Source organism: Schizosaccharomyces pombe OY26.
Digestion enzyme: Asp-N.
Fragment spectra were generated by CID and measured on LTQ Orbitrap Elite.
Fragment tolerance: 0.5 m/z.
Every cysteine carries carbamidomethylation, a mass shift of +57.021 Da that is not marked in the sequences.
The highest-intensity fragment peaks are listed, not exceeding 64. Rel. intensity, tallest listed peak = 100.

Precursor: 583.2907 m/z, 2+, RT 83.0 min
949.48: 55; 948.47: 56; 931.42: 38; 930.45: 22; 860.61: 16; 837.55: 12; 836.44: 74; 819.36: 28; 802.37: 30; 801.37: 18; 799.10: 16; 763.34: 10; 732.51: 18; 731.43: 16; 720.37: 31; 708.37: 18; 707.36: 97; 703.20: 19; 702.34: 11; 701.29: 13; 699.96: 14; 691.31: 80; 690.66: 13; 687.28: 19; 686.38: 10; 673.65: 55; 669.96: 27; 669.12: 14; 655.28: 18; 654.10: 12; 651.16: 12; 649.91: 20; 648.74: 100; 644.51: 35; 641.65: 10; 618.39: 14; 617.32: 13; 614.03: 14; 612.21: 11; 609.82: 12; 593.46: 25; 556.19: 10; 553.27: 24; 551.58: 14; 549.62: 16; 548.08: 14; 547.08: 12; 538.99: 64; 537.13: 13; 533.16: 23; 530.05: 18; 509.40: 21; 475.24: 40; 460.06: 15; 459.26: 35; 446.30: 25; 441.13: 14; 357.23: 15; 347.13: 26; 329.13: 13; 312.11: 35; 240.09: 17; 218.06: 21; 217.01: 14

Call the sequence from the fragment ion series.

Precursor m/z = 583.2907, charge = 2+, neutral mass = 1164.567 Da.

y ions: C-terminus first, starting mass water plus a proton (19.018):
y2 218.06: +199.04 = tentatively A + K/Q, order unknown
y3 347.13: +129.07 = E
y4 446.30: +99.17 = V
y5 593.46: +147.16 = F
y6 707.36: +113.90 = N
y7 836.44: +129.08 = E
y8 949.48: +113.04 = L/I
MH+ - last y ion: 216.09 = tentatively D + T, or E + S, order unknown

b series | from N-terminus | start H+ (1.007):
b2 217.01: +216.00 = tentatively D + T, or E + S, order unknown
b4 459.26: +242.25 = tentatively E + L/I, or K/Q + N, order unknown
b6 720.37: +261.11 = tentatively C(+57.02) + T, or F + N, or M(+15.99) + N, order unknown
b7 819.36: +98.99 = V
b8 948.47: +129.11 = E
Difference between MH+ less water and the last b ion: 199.09 = tentatively A + K/Q, order unknown

These singly charged ions give only part of the sequence: <216.00>LENFVE<199.04>. Each L may be isoleucine.

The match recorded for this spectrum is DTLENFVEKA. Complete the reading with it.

- DT: calculated 216.075, observed 216.00
- KA: calculated 199.132, observed 199.04
Whole peptide: calculated 1164.566 Da, measured 1164.567.

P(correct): 0.99
Assignments: 217.01 -> b2+ | 218.06 -> y2+ | 312.11 -> b3-H2O+ | 347.13 -> y3+ | 441.13 -> b4-H2O+ | 446.30 -> y4+ | 459.26 -> b4+ | 475.24 -> y8++ | 538.99 -> b9++ | 593.46 -> y5+ | 707.36 -> y6+ | 708.37 -> y6+ 13C | 720.37 -> b6+ | 801.37 -> b7-H2O+ | 802.37 -> b7-NH3+ | 819.36 -> b7+ | 836.44 -> y7+ | 837.55 -> y7+ 13C | 930.45 -> b8-H2O+ | 948.47 -> b8+ | 949.48 -> y8+